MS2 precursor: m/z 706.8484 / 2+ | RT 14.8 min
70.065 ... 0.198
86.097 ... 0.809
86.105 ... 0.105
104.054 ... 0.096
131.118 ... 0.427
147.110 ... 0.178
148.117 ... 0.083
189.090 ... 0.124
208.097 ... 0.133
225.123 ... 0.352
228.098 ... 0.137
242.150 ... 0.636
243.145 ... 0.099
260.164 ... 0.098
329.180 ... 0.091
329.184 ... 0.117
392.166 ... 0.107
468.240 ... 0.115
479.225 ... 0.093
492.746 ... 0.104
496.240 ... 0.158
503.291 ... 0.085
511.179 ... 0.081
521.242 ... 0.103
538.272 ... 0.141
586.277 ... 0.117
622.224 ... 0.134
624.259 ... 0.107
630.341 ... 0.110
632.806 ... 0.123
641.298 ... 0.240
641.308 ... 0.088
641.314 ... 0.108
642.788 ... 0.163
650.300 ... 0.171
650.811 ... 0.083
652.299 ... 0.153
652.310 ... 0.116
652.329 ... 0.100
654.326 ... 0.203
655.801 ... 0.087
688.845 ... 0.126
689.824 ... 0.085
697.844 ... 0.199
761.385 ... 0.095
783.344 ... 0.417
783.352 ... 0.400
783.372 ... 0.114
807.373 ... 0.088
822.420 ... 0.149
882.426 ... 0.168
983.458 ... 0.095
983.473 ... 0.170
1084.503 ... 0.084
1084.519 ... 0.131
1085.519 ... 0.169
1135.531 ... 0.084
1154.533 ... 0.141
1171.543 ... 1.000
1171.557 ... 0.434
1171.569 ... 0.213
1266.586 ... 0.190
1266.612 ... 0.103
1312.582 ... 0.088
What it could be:
1. LQSTTVMNPYMK 0.99
Chemical formula: C61H101N15O19S2
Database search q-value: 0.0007
Protein: Apolipoprotein B-100 (APOB, P04114)
Protein positions: 4542-4553
Taxon: Homo sapiens
Observed mass: 1411.682 Da
Interpreted peaks:
70.065	immonium P
86.097	immonium L/I
104.054	immonium M
225.123	b2-NH3
242.150	b2
329.180	b3
392.166	internal PYM
521.242	y4-NH3
538.272	y4
586.277	y10 2+
630.341	b6
641.298	y11-H2O 2+
650.300	y11 2+
652.310	y5
697.844	precursor-H2O 2+
761.385	b7
783.352	y6
882.426	y7
983.473	y8
1084.519	y9
1085.519	y9 M+1
1135.531	b10
1154.533	y10-NH3
1171.543	y10
1266.586	b11

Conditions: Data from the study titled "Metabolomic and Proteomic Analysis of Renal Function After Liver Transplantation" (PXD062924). Sample origin: Homo sapiens. Serum digested with EasyPep kit; pooled serum depleted of HSA/immunoglobulin; reversed-phase AdvanceBio peptide mapping column, 0.1% formic acid/acetonitrile 51 min gradient; Agilent Q-TOF 6546, positive ESI, iterative MS/MS on pooled sample. The sample: run type: pooled QC; method: iterative MS/MS, 4 µl injection, HSA/immunoglobulin depleted. Enzyme: trypsin. The fragments were produced by CID.